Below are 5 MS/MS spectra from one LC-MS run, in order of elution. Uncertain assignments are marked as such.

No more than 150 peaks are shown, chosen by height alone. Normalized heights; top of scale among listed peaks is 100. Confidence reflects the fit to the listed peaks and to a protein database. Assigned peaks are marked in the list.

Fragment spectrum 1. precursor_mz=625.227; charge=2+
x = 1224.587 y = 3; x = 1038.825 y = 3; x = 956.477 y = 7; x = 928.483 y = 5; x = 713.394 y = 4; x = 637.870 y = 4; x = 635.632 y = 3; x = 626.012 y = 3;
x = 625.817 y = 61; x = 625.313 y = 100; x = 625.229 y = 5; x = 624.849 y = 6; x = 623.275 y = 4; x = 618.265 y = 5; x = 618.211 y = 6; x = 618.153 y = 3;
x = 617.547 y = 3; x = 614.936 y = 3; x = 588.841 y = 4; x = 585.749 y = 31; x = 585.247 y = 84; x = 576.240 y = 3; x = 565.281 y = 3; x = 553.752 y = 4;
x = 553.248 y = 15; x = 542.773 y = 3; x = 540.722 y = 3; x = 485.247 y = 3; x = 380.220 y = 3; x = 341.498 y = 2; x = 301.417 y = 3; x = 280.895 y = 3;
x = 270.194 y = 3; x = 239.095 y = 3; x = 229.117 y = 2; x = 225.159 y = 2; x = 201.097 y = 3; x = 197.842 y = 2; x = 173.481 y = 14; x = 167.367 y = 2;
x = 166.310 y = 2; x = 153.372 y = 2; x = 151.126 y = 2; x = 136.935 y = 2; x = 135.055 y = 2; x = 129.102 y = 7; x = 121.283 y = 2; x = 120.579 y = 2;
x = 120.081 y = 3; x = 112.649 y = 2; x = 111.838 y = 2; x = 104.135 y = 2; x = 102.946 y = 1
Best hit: none found

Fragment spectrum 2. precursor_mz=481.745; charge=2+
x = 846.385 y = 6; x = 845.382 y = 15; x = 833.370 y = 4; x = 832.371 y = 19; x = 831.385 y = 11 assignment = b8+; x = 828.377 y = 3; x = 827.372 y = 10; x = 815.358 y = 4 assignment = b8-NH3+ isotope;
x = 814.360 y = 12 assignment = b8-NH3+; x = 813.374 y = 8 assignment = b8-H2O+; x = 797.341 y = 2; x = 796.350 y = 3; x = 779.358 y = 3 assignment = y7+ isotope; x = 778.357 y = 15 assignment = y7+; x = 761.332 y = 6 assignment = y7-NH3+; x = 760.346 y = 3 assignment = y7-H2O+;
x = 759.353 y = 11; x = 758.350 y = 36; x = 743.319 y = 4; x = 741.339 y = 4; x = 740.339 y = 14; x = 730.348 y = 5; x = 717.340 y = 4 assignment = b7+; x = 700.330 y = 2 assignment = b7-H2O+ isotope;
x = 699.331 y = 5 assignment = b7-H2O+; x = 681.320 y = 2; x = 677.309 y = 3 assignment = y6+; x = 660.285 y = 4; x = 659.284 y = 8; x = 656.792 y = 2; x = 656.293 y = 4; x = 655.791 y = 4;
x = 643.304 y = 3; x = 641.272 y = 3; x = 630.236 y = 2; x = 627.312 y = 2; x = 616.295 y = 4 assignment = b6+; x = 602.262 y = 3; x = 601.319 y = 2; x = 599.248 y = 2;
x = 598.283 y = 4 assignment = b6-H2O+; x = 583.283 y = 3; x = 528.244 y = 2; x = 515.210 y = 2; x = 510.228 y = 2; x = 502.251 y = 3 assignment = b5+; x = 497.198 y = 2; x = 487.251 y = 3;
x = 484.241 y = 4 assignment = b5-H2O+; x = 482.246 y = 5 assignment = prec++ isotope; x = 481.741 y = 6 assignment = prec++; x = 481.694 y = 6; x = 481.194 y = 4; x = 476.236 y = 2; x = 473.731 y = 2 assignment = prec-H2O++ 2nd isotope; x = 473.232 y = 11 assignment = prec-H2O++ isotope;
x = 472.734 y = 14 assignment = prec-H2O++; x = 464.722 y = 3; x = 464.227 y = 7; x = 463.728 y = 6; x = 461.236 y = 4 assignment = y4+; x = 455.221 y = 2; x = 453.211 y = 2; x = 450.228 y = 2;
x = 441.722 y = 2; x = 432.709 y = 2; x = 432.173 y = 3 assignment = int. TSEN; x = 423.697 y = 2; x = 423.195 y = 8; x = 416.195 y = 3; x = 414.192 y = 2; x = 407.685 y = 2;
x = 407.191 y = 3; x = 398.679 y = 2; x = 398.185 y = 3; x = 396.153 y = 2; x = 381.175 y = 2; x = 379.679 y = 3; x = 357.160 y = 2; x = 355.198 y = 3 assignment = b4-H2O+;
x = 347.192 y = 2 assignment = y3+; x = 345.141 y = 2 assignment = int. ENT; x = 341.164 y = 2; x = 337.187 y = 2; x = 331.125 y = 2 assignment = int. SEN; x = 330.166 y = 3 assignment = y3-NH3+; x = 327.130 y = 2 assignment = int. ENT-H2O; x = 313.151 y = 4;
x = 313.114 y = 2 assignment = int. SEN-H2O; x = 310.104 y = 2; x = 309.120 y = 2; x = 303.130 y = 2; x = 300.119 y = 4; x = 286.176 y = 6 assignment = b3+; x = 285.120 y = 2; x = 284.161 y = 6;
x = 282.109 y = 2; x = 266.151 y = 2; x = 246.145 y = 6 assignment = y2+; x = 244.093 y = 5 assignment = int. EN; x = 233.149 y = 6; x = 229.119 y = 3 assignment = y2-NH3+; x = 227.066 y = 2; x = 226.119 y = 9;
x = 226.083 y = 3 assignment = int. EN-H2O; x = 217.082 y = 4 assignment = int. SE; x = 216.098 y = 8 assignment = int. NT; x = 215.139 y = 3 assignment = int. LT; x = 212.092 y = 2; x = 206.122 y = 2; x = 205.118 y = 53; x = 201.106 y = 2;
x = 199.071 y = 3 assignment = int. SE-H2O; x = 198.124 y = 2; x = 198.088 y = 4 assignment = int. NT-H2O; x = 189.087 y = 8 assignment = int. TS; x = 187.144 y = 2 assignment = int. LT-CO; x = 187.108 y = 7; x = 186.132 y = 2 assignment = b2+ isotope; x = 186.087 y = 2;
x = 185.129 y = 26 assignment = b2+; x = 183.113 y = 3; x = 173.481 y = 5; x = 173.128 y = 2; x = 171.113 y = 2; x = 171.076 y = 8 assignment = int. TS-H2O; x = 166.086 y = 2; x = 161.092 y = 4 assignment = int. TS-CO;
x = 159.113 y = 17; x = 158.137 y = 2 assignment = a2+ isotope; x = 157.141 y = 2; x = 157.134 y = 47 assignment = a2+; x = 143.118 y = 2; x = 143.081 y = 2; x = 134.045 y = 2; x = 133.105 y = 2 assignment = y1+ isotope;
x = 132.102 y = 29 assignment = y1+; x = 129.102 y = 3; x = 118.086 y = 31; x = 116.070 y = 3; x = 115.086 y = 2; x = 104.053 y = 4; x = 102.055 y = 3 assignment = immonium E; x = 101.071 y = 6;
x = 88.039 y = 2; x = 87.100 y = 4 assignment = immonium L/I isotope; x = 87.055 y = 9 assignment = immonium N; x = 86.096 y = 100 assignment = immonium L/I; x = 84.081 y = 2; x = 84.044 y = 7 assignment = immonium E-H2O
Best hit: ALTSENTNL (prob. 95%)
PTMs: none
Protein match: Uveal autoantigen with coiled-coil domains and ankyrin repeats (UACA, Q9BZF9)
Order not fixed by the main ion series: A1-L2, S4-E5

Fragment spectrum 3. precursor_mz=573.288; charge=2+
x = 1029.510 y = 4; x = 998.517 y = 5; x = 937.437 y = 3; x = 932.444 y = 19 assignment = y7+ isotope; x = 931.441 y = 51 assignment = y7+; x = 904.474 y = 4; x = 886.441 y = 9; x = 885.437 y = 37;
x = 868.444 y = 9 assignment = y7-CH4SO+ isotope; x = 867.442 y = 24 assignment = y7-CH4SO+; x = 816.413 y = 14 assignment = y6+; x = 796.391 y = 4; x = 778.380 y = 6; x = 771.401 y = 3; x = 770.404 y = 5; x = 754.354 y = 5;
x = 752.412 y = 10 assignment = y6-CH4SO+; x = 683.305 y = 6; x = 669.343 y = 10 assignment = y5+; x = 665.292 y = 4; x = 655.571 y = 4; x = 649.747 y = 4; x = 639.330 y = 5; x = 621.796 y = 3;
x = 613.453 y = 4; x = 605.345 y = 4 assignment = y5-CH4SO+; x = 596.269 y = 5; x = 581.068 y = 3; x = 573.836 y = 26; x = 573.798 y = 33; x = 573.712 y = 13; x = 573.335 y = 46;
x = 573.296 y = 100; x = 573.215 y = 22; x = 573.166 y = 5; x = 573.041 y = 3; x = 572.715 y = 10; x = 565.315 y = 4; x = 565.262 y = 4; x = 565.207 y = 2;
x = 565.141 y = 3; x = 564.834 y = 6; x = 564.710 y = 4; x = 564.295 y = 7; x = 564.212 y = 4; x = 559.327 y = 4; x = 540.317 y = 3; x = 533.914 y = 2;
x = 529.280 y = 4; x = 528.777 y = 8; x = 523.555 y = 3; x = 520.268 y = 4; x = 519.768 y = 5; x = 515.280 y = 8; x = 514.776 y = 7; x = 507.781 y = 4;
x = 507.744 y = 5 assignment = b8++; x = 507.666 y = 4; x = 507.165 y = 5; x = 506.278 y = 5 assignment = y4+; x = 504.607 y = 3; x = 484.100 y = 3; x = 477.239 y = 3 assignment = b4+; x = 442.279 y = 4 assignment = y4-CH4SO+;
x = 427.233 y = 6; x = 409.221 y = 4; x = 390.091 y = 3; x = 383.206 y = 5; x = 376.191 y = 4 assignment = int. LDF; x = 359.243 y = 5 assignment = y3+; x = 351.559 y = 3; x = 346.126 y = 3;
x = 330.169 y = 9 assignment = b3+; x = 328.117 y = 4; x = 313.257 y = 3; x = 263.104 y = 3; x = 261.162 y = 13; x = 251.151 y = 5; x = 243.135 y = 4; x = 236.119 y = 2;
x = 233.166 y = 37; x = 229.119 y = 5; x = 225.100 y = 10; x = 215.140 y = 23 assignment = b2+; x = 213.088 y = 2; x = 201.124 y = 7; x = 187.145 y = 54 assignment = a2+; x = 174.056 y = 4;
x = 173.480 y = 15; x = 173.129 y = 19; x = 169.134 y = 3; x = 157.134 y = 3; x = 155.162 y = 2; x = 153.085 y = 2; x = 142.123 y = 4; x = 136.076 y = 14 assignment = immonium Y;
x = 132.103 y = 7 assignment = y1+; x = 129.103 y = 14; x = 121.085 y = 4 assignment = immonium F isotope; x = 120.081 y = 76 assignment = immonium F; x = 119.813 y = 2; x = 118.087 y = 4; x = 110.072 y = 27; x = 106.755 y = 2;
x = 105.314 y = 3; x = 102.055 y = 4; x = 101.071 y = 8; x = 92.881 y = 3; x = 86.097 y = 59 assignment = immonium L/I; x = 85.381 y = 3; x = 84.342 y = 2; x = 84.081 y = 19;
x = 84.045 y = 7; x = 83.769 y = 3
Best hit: TLDFYM[+15.9949]ARL (prob. 95%)
PTMs: oxidation on M6
Protein match: SWI/SNF-related matrix-associated actin-dependent regulator of chromatin subfamily E member 1-related (HMG20B, Q9P0W2)
Order not fixed by the main ion series: T1-L2, A7-R8

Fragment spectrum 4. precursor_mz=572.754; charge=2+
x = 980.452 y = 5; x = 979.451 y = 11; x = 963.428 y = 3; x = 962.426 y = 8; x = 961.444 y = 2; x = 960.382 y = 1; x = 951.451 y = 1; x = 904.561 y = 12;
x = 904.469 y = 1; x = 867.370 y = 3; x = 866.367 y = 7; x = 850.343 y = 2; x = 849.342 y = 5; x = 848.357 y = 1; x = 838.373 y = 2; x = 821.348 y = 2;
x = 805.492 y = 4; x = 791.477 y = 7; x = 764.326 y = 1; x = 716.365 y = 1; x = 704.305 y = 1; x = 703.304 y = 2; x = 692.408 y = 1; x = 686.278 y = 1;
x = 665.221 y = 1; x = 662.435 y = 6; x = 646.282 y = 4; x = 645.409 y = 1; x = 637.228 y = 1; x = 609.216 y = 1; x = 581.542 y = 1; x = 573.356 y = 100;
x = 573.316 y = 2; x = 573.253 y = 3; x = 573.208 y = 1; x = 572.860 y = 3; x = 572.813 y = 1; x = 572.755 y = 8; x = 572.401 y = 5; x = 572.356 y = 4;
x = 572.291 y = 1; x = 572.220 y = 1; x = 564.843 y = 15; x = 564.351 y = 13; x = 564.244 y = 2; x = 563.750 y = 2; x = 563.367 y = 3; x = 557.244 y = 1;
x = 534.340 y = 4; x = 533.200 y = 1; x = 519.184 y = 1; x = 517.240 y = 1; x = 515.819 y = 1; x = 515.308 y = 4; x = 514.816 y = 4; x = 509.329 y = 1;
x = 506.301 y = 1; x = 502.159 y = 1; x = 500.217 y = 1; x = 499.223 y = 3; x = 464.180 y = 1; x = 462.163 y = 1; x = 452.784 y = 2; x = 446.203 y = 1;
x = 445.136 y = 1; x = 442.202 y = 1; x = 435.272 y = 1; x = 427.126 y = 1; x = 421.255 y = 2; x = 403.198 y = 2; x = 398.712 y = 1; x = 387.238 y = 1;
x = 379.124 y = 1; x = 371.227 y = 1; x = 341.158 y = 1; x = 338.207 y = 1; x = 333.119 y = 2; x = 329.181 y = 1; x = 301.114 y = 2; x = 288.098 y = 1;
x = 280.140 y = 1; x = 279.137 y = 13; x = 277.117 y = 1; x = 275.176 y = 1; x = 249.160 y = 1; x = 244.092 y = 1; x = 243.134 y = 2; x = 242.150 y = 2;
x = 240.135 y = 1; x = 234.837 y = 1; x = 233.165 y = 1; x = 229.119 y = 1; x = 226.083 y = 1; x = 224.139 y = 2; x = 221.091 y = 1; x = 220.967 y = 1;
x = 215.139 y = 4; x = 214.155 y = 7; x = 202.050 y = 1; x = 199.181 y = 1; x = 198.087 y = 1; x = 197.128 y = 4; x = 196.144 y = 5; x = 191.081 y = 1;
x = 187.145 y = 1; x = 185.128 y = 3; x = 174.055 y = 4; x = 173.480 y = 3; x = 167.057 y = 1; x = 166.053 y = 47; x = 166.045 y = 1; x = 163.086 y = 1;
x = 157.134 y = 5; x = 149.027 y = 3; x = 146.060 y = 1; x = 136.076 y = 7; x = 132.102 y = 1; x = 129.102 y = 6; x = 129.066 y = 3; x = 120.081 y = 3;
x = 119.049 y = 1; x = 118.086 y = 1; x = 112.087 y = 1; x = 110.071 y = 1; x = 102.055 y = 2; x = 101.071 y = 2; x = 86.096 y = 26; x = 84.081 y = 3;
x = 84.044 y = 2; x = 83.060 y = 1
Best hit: not identified

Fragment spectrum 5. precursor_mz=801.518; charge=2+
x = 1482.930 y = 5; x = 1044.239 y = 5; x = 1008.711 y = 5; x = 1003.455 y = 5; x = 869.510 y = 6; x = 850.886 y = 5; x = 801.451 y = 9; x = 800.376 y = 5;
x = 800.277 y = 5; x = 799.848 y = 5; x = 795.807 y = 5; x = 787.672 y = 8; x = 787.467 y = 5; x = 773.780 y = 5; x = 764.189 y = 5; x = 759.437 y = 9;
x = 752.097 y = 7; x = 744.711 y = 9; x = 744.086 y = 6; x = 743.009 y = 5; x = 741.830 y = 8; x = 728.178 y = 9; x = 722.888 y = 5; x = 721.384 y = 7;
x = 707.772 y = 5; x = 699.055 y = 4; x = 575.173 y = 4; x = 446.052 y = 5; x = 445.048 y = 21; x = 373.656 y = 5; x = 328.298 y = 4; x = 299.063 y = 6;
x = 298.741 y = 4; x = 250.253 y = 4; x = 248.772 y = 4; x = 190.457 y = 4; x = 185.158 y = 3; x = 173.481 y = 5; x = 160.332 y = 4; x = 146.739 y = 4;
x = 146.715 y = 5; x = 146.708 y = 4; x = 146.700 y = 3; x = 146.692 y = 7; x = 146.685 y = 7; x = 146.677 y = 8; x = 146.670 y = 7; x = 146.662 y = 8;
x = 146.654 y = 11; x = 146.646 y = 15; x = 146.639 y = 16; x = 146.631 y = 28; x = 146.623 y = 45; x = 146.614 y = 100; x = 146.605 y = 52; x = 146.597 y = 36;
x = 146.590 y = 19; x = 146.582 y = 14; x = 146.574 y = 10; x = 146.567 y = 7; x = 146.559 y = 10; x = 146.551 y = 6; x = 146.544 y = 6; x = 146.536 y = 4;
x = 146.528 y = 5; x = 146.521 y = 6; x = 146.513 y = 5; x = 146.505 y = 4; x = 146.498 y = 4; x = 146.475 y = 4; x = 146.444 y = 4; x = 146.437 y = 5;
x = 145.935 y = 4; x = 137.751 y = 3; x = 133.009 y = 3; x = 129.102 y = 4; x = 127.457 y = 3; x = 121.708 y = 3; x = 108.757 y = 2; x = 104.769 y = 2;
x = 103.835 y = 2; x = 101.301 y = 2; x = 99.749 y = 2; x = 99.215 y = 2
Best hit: no confident match

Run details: The sample originates from Homo sapiens. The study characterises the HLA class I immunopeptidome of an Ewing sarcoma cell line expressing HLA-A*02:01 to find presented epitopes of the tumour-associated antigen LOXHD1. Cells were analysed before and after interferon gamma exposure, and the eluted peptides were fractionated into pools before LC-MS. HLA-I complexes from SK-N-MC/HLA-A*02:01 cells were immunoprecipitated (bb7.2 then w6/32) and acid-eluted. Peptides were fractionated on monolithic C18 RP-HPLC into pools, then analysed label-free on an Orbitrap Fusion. Sample conditions: run type: fraction series; strain: SK-N-MC expressing HLA-A*02:01; material: cells; health: Ewing sarcoma; treatment: interferon gamma; dose: 100 IU/mL; time: 24 h; extract: HLA class I peptides (bb7.2 immunoprecipitation); fraction: 2. Proteolytic digestion was not part of the sample preparation. Instrument and fragmentation method: Orbitrap Fusion, HCD.